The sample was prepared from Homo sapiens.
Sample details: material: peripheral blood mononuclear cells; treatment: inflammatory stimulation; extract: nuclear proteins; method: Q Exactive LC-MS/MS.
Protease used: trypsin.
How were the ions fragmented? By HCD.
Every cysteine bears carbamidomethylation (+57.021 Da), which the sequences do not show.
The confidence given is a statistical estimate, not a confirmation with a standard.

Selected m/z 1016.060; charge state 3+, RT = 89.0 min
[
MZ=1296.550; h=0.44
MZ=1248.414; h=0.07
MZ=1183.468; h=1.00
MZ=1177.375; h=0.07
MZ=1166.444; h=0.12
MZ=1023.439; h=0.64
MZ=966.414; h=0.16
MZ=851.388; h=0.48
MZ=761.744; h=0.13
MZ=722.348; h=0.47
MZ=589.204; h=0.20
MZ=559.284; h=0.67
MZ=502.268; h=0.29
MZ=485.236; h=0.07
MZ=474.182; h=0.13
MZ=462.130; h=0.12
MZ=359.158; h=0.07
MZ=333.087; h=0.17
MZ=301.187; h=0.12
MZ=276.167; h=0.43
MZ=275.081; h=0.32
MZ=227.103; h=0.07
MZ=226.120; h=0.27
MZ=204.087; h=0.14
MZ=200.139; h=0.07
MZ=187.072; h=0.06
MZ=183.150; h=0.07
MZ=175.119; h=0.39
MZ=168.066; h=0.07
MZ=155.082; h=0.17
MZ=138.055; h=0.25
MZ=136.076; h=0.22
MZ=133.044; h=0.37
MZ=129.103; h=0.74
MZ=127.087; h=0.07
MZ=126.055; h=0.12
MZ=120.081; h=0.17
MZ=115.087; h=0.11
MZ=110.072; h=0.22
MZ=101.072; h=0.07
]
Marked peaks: 175.12 is y1, 276.17 is y2, 559.28 is y5, 722.35 is y6, 851.39 is y7, 966.41 is y8, 1023.44 is y9, 1183.47 is y10, 1296.55 is y11, 359.16 is b3, 474.18 is b4, 589.20 is b5, 1177.38 is b11, 1248.41 is b12, 761.74 is b14++, 485.24 is y4-NH3, 1166.44 is y10-NH3, 226.12 is b2-H2O, 227.10 is b2-NH3, 127.09 is int. GP-CO, 155.08 is int. GP, 187.07 is int. GE, 275.08 is int. NC, 333.09 is int. CGD, 462.13 is int. CGDE, 133.04 is C(cam) immonium, 136.08 is Y immonium
Plausible peptides:
1) DKDDDGGEDDDANCNLICGDEYGPETR selected as M+1: 0.90
Molecular formula: C118H177N35O56S2 | Cleavages seen: 15 of 26 | Source protein: ATP-dependent RNA helicase A (DHX9, Q08211) | Position in protein: 595-621 | Organism: Homo sapiens | Measured neutral mass: 3045.158 Da (M+1 peak)